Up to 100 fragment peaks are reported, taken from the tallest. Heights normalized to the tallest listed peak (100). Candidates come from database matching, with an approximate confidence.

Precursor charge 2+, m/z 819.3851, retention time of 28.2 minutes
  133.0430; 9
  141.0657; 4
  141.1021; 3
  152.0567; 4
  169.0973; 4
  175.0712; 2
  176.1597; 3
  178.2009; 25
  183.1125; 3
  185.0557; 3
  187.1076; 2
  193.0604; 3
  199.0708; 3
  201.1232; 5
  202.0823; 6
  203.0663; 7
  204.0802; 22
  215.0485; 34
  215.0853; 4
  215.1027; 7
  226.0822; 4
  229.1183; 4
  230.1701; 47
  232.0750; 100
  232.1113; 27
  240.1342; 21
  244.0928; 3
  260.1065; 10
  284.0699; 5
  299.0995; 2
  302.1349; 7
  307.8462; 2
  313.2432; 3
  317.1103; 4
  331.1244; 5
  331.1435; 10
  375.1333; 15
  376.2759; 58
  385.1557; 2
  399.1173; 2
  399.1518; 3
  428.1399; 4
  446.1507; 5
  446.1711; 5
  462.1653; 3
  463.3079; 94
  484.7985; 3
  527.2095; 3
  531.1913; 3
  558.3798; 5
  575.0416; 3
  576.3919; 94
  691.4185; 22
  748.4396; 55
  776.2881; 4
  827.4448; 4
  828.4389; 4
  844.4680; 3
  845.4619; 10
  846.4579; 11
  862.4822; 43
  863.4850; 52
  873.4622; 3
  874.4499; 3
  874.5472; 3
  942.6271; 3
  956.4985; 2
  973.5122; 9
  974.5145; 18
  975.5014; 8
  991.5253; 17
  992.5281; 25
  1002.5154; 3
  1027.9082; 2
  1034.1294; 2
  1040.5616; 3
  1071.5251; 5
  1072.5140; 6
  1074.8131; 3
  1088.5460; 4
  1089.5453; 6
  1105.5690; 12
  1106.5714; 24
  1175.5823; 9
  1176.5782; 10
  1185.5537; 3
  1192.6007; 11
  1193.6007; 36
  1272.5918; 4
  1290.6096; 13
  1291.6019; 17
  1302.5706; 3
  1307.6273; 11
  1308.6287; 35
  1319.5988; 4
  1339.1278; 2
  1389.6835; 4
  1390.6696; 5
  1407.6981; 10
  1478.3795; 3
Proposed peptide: AC[+57.0215]VDSNENGDLSK[+229.1629] - secure
Theoretical neutral mass: 1636.7566 Da; Precursor error: -0.6 ppm; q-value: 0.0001
Marked peaks:
mz,ion
133.0430,imm C(cam)
175.0712,int(DS-CO)
183.1125,int(LS-H2O)
185.0557,int(DS-H2O)
187.1076,int(VD-CO)
201.1232,int(LS)
202.0823,int(SN)
203.0663,int(DS)
204.0802,a2
215.1027,int(VD)
226.0822,int(NE-H2O)
229.1183,int(DL)
230.1701,tag ion
232.0750,b2
232.1113,int(C[+57.0215]V-CO)
244.0928,int(NE)
260.1065,int(C[+57.0215]V)
299.0995,int(DSN-H2O)
302.1349,int(VDS)
317.1103,int(DSN)
331.1244,int(SNE)
331.1435,b3
375.1333,int(C[+57.0215]VD)
376.2759,y1
446.1507,int(DSNE)
446.1711,b4
462.1653,int(C[+57.0215]VDS)
463.3079,y2
558.3798,y3-H2O
576.3919,y3
691.4185,y4
748.4396,y5
776.2881,b7
844.4680,y6-H2O
845.4619,y6-NH3
862.4822,y6
973.5122,y7-H2O
991.5253,y7
1088.5460,y8-NH3
1105.5690,y8
1175.5823,y9-NH3
1176.5782,y9-NH3 13C
1192.6007,y9
1290.6096,y10-NH3
1291.6019,y10-NH3 13C
1307.6273,y10

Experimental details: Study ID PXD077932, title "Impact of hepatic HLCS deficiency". Sampled organism(s): Mus musculus. Recorded for this sample: run type: fraction series; material: liver; genotype: Hlcs floxed; time: 24 h fasted; tmt mix: eGFP-injected control and iCre-injected Hlcs liver knockout; fraction: 18. The proteins were cleaved with trypsin. Recorded with HCD fragmentation (instrument: Orbitrap Fusion Lumos).